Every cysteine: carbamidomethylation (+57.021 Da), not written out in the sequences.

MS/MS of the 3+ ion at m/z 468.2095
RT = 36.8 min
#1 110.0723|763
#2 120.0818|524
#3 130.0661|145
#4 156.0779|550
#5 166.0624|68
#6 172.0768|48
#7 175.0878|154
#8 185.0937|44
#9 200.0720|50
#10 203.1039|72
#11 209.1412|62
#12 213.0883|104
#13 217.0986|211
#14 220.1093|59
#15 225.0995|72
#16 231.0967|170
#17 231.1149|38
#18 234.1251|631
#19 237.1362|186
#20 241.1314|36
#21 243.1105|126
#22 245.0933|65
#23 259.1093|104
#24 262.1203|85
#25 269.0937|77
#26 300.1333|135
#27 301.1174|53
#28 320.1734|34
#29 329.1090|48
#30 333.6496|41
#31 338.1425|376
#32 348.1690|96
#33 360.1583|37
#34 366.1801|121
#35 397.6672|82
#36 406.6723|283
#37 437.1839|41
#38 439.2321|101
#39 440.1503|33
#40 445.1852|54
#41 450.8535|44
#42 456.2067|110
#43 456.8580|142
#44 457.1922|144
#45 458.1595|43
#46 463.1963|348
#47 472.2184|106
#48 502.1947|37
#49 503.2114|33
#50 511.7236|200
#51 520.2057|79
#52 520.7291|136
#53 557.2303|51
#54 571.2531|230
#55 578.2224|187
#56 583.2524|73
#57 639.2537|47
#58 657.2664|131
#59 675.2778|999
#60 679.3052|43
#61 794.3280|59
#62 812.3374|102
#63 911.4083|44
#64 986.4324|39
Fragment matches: 156.0779 y1, 243.1105 y2, 300.1333 y3, 463.1963 y4, 578.2224 y5, 675.2778 y6, 338.1425 y6++, 812.3374 y7, 406.6723 y7++, 911.4083 y8, 456.2067 y8++, 520.7291 y9++, 571.2531 y10++, 262.1203 b2, 225.0995 y2-H2O, 445.1852 y4-H2O, 657.2664 y6-H2O, 794.3280 y7-H2O, 397.6672 y7-H2O++, 511.7236 y9-H2O++, 245.0933 b2-NH3, 234.1251 a2, 185.0937 int PD-CO, 209.1412 int VH-CO, 213.0883 int PD, 237.1362 int VH, 348.1690 int EVH-H2O, 366.1801 int EVH, 520.2057 int PDYGS, 110.0723 immonium H, 120.0818 immonium F
First choice: NFTEVHPDYGSH
Match confidence: almost certain
Elemental formula: C62H83N17O21 | Precursor error: +8.3 ppm | Share of listed intensity explained: 74% | Bond coverage: 10 of 11 | Source protein: Catalase (CAT, P04040) | Position in protein: 481-492 | Precursor neutral mass: 1401.607 Da

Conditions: The sample was sourced from Homo sapiens. The spectra were recorded with HCD fragmentation.